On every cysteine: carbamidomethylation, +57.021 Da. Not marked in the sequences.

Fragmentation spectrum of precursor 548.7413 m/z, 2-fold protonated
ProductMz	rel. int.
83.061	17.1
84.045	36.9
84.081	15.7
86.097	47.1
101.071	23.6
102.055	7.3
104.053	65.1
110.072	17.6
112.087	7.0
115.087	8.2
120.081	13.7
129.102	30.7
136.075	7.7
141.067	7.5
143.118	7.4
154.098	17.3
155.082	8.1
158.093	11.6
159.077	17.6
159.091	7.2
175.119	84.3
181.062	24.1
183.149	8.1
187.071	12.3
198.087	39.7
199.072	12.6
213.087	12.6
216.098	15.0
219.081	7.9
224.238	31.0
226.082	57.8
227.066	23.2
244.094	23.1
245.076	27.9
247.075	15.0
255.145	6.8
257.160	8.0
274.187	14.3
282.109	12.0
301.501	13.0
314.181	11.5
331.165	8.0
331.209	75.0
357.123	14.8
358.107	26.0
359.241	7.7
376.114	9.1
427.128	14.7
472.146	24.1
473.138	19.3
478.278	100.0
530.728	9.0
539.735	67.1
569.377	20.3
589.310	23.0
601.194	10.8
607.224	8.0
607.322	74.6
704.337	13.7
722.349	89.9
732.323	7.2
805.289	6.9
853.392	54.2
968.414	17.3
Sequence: QDMDEFGVR (0.99)
Mods: none; Elemental formula: C45H69N13O17S; Precursor mass error: +2.3 ppm; Cleavages seen: 8 of 8; Measured neutral mass: 1095.468 Da
Fragment matches: {"175.119": "y1", "274.187": "y2", "331.209": "y3", "478.278": "y4", "607.322": "y5", "722.349": "y6", "853.392": "y7", "968.414": "y8", "244.094": "b2", "158.093": "y1-NH3", "257.160": "y2-NH3", "314.181": "y3-NH3", "589.310": "y5-H2O", "704.337": "y6-H2O", "226.082": "b2-H2O", "227.066": "b2-NH3", "357.123": "b3-H2O", "358.107": "b3-NH3", "472.146": "b4-H2O", "473.138": "b4-NH3", "601.194": "b5-H2O", "805.289": "b7-H2O", "101.071": "a1", "216.098": "a2", "539.735": "parent-H2O^2+", "219.081": "int DM-CO", "245.076": "int DE", "247.075": "int DM", "84.045": "imm E-H2O", "102.055": "imm E", "104.053": "imm M", "112.087": "imm R-NH3", "120.081": "imm F"}

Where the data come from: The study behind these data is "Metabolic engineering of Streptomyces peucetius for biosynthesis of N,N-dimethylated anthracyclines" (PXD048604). Taxon: Streptomyces peucetius subsp. caesius. Digested with trypsin. The fragmentation method was HCD, and the measurements were made on Q Exactive HF.